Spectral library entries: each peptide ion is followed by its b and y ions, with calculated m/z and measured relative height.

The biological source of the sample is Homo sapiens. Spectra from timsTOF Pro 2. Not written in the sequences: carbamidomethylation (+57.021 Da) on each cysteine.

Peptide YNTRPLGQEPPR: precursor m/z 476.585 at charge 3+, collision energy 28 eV
369.224	494 "y3"
465.743	473 "b8++"
498.267	396 "y4"
525.296	420 "y9++"
535.262	330 "b4"
575.820	438 "y10++"
626.326	491 "y5"
627.317	330 "b11++"
632.315	250 "b5"
632.841	1000 "y11++"
683.347	322 "y6"
802.421	432 "b7"
893.484	301 "y8"
930.479	411 "b8"
1059.522	527 "b9"

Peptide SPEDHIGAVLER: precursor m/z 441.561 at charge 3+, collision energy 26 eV
304.162	498 "y2"
314.135	192 "b3"
368.667	684 "b7++"
417.246	788 "y3"
429.162	519 "b4"
447.761	670 "y8++"
505.275	667 "y9++"
516.314	660 "y4"
566.221	455 "b5"
569.796	374 "y10++"
574.783	515 "b11++"
587.351	730 "y5"
618.323	764 "y11++"
644.373	1000 "y6"
736.326	276 "b7"
757.457	357 "y7"
807.363	215 "b8"
894.516	263 "y8"
906.432	91 "b9"

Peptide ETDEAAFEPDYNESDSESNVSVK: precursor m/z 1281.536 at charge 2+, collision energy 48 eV
333.213	515 "y3"
432.282	649 "y4"
475.167	620 "b4"
546.204	1000 "b5"
546.325	567 "y5"
617.241	977 "b6"
633.357	684 "y6"
764.310	971 "b7"
849.431	725 "y8"
893.352	690 "b8"
964.458	363 "y9"
1051.490	333 "y10"
1180.533	702 "y11"
1294.576	333 "y12"
1382.538	579 "b12"
1572.666	515 "y14"
1669.719	433 "y15"

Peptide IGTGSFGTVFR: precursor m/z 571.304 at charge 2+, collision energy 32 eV
322.187	396 "y2"
421.256	321 "y3"
522.303	355 "y4"
563.282	541 "b6"
579.325	1000 "y5"
726.393	717 "y6"
813.425	361 "y7"
820.420	298 "b9"
870.447	309 "y8"
971.495	303 "y9"
1028.516	569 "y10"